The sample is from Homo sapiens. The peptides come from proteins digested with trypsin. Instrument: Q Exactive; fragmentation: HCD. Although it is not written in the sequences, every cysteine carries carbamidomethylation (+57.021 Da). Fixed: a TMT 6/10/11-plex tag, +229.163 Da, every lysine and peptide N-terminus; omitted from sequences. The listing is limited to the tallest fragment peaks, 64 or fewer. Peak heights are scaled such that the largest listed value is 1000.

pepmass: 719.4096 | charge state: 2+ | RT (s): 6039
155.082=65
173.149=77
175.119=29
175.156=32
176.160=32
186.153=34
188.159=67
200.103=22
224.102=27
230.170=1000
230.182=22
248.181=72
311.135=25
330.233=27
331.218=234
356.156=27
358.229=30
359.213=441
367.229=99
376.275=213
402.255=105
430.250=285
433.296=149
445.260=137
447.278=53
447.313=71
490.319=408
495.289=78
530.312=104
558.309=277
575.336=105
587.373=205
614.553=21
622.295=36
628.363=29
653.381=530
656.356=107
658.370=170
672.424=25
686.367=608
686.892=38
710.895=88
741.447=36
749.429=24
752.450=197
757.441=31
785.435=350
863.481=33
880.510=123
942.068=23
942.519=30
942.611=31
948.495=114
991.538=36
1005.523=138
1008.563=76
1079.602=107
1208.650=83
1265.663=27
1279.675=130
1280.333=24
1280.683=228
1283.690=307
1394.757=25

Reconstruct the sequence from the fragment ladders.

Precursor at m/z 719.4096 and 2+, hence neutral mass 1436.805 Da.

Starting from water plus a proton (19.018), the y series reads from the C-terminus:
y1 376.275: +357.257 = K(+229.16)
y2 433.296: +57.021 = G
y3 490.319: +57.023 = G
y4 653.381: +163.062 = Y
y5 752.450: +99.069 = V
y6 880.510: +128.060 = Q
y7 1008.563: +128.053 = Q
y8 1079.602: +71.039 = A
From the last y ion to the intact peptide (MH+): 358.21 = E with the terminal +229.16

b ions: N-terminus first, starting mass one proton (1.007):
b1 359.213: +358.206 = E with the terminal +229.16
b2 430.250: +71.037 = A
b3 558.309: +128.059 = Q
b4 686.367: +128.058 = Q
b5 785.435: +99.068 = V
b6 948.495: +163.060 = Y
b7 1005.523: +57.028 = G
Difference between MH+ less water and the last b ion: 414.28 = a mass that would fit G + K(+229.16)

Sequence matched: EAQQVYGGK (theoretical mass 1436.803 Da).

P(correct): 0.99
Annotated peaks: whole tag at 230.170, b4 at 686.367, y4 at 653.381, b1 at 359.213, y3 at 490.319, b5 at 785.435, b2 at 430.250, b3 at 558.309, a1 at 331.218, y1 at 376.275, y5 at 752.450, a4 at 658.370, y2 at 433.296, b7 at 1005.523, y6 at 880.510, b6 at 948.495, y8 at 1079.602, a2 at 402.255, a3 at 530.312, parent-NH3^2 at 710.895, y7 at 1008.563, y7-NH3 at 991.538, y6-NH3 at 863.481, a5 at 757.441, int AQ at 200.103